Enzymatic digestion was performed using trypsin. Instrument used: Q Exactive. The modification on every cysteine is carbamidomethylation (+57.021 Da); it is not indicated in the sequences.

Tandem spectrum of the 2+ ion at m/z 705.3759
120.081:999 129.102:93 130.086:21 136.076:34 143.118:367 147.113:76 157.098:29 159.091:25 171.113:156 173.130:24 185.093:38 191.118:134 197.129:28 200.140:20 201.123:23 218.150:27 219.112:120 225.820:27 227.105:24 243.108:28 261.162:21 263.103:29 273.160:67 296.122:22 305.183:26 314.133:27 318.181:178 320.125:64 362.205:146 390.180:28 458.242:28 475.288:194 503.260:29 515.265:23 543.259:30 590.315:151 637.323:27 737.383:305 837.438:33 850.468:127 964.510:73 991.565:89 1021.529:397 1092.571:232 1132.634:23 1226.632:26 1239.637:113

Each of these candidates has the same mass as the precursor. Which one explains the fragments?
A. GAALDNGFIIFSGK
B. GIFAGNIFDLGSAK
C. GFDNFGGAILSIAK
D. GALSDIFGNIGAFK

B: GIFAGNIFDLGSAK.

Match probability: 99%
Interpreted peaks:
* 120.081 = immonium F
* 129.102 = y1-H2O
* 130.086 = y1-NH3
* 143.118 = a2
* 147.113 = y1
* 171.113 = b2
* 191.118 = int(FA-CO)
* 200.140 = y2-H2O
* 201.123 = y2-NH3
* 218.150 = y2
* 219.112 = int(FA)
* 243.108 = int(AGN)
* 261.162 = int(IF)
* 263.103 = int(FD)
* 305.183 = y3
* 318.181 = b3
* 362.205 = y4
* 390.180 = int(FAGN)
* 475.288 = y5
* 543.259 = b6-NH3
* 590.315 = y6
* 737.383 = y7
* 850.468 = y8
* 964.510 = y9
* 1021.529 = y10
* 1092.571 = y11
* 1239.637 = y12